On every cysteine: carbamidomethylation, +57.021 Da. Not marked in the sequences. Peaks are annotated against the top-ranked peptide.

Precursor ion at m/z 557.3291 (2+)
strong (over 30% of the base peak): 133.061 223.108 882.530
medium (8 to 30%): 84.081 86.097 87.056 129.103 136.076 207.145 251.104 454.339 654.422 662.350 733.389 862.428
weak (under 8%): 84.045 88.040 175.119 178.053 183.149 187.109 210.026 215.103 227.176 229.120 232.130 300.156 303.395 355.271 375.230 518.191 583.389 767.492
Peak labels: 133.061 is y1 +N; 232.130 is y2 +V; 355.271 is b3 +KLL; 454.339 is b4 +V; 583.389 is b5 +E; 654.422 is b6 +A; 882.530 is b8 +LD; 215.103 is y2-NH3; 227.176 is internal LL; 229.120 is internal VE; 300.156 is internal VEA; 84.045 is immonium E-H2O; 84.081 is immonium K-NH3; 86.097 is immonium L/I; 87.056 is immonium N; 88.040 is immonium D
Match: KLLVEALDVN, confident, 99%
Intensity explained: 62%
Source protein: Gamma-butyrobetaine dioxygenase (BBOX1, O75936)
Precursor neutral mass: 1112.644 Da

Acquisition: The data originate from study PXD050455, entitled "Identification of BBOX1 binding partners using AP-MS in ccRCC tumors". Source species: Homo sapiens. Tumor lysates were ultracentrifuged and about 60 mg protein was immunoprecipitated with HA-agarose. Eluates in 8M urea were TCA-precipitated, reduced, alkylated, trypsin-digested and C18-desalted. Technical duplicates were run on Easy nLC 1200 with Q Exactive HF. Sample details: material: cell-derived xenograft tumor; extract: HA-agarose immunoprecipitate, tryptic digest. Protein digestion was performed with trypsin. Fragment spectra were generated by HCD and measured on Q Exactive HF.